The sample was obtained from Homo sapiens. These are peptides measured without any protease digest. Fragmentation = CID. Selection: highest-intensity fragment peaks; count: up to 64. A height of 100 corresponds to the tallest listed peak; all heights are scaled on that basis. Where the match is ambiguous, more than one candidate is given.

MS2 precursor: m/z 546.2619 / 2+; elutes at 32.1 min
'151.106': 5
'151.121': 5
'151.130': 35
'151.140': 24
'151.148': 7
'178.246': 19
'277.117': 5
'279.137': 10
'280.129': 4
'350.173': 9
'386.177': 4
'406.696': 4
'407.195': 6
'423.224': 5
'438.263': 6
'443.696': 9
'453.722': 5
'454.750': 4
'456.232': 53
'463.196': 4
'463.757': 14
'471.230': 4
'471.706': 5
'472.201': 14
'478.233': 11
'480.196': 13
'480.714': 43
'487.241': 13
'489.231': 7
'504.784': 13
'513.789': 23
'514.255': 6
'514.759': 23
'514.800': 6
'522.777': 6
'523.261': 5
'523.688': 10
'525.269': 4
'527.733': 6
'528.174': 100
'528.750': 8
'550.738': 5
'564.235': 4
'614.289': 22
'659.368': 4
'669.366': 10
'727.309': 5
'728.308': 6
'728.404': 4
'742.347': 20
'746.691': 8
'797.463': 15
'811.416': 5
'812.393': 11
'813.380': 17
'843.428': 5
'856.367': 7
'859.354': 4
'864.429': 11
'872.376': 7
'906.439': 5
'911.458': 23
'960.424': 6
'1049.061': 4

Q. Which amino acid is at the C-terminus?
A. L/I = leucine or isoleucine.

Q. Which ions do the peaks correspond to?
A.
279.137  y2
350.173  y3
478.233  y4
386.177  b3
614.289  b5
742.347  b6
813.380  b7
407.195  b7 2+
960.424  b8
480.714  b8 2+
471.706  b8-H2O 2+
472.201  b8-NH3 2+

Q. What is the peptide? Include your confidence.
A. NRDEVQAM[+15.9949]I
Match confidence: 98%

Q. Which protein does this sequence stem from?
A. Complement C1q tumor necrosis factor-related protein 4 (C1QTNF4, Q9BXJ3), residues 250 to 258.

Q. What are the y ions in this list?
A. y2, y3 and y4.

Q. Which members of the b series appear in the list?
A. b3, b5, b6, b7 and b8.